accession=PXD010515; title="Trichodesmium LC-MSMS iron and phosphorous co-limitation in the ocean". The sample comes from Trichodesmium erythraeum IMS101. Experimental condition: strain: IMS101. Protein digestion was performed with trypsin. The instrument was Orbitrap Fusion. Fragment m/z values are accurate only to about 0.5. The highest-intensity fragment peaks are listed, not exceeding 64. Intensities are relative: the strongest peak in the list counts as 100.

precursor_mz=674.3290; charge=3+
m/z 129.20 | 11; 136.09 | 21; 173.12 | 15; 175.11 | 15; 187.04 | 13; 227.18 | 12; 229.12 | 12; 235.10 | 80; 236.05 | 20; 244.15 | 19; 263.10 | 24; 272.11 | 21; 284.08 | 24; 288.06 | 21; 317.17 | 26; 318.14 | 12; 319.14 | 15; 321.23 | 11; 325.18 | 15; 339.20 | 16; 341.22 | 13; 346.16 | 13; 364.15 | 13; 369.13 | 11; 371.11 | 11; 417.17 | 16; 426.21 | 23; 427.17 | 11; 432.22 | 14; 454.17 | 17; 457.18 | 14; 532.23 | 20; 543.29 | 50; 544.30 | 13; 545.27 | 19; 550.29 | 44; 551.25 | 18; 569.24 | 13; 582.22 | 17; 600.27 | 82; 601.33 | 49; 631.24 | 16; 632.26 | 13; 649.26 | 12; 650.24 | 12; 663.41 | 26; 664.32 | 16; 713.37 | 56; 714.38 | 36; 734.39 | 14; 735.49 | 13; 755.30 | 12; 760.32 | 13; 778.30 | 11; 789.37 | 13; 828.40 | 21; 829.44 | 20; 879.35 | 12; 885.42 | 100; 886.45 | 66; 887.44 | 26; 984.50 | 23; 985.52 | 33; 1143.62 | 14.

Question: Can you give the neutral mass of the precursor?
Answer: Subtract 1.00728 from the m/z and multiply the result by 3: 2019.965 Da.

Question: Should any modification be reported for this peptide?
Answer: None.

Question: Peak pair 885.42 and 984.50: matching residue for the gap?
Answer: Peak-to-peak difference 99.08; matches valine (V), residue mass 99.07.

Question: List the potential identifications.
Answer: DFTADVETSAVGDLGPEGLK
Estimated confidence: 99%

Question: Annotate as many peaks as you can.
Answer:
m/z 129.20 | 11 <?>; 136.09 | 21 <?>; 173.12 | 15 <?>; 175.11 | 15 <?>; 187.04 | 13 <?>; 227.18 | 12 <?>; 229.12 | 12 <?>; 235.10 | 80 <a2+>; 236.05 | 20 <?>; 244.15 | 19 <?>; 263.10 | 24 <b2+>; 272.11 | 21 <y5++>; 284.08 | 24 <?>; 288.06 | 21 <?>; 317.17 | 26 <y3+>; 318.14 | 12 <?>; 319.14 | 15 <?>; 321.23 | 11 <?>; 325.18 | 15 <?>; 339.20 | 16 <?>; 341.22 | 13 <?>; 346.16 | 13 <?>; 364.15 | 13 <b3+>; 369.13 | 11 <?>; 371.11 | 11 <?>; 417.17 | 16 <b4-H2O+>; 426.21 | 23 <?>; 427.17 | 11 <?>; 432.22 | 14 <?>; 454.17 | 17 <?>; 457.18 | 14 <?>; 532.23 | 20 <b5-H2O+>; 543.29 | 50 <y5+>; 544.30 | 13 <y5+ 13C>; 545.27 | 19 <?>; 550.29 | 44 <b5+>; 551.25 | 18 <b5+ 13C>; 569.24 | 13 <b11++>; 582.22 | 17 <?>; 600.27 | 82 <y6+>; 601.33 | 49 <?>; 631.24 | 16 <b6-H2O+>; 632.26 | 13 <?>; 649.26 | 12 <b6+>; 650.24 | 12 <?>; 663.41 | 26 <?>; 664.32 | 16 <?>; 713.37 | 56 <y7+>; 714.38 | 36 <?>; 734.39 | 14 <?>; 735.49 | 13 <?>; 755.30 | 12 <?>; 760.32 | 13 <b7-H2O+>; 778.30 | 11 <b7+>; 789.37 | 13 <?>; 828.40 | 21 <y8+>; 829.44 | 20 <?>; 879.35 | 12 <b8+>; 885.42 | 100 <y9+>; 886.45 | 66 <y9+ 13C>; 887.44 | 26 <?>; 984.50 | 23 <y10+>; 985.52 | 33 <?>; 1143.62 | 14 <?>.